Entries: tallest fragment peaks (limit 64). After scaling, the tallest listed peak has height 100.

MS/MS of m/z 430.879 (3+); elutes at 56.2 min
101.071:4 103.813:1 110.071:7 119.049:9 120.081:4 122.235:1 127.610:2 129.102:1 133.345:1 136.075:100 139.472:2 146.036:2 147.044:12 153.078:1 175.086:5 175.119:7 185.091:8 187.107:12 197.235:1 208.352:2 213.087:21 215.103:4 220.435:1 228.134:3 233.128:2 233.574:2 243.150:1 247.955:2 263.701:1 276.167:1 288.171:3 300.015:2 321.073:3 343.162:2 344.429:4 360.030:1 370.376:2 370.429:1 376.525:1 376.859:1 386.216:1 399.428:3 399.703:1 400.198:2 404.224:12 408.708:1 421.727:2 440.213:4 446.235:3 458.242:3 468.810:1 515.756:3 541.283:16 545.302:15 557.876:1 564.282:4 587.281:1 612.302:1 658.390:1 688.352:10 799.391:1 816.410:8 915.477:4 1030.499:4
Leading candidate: YPDVQFHQTR
Estimated confidence: 99%
Runners-up: none found
Elemental formula: C58H83N17O17
Calculated mass: 1289.6153 Da
Intensity explained: 74%
Bonds covered: 9 of 9
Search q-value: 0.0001
Protein: Peptide chain release factor 3 (prfC, P0A7I6)
Observed mass: 1289.615 Da
Annotation:
101.071  immonium Q
110.071  immonium H
120.081  immonium F
136.075  immonium Y
175.119  y1
185.091  int PD-CO
187.107  int DV-CO
213.087  int PD
215.103  int DV
228.134  int VQ
233.128  a2
276.167  y2
343.162  int DVQ
376.525  y9^3
376.859  y9^3 iso1
386.216  y3-H2O
399.703  y6-H2O^2
400.198  y6-NH3^2
404.224  y3
408.708  y6^2
440.213  int PDVQ
458.242  y7^2
515.756  y8^2
541.283  y4
564.282  y9^2
587.281  int PDVQF
688.352  y5
816.410  y6
915.477  y7
1030.499  y8

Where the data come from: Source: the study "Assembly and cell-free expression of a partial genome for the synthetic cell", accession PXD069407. Experimental condition: material: cell-free expression reaction (PURE system); time: 16 h at 37 °C; extract: tryptic digest. The sample was digested using trypsin. The measurements were made on Q Exactive.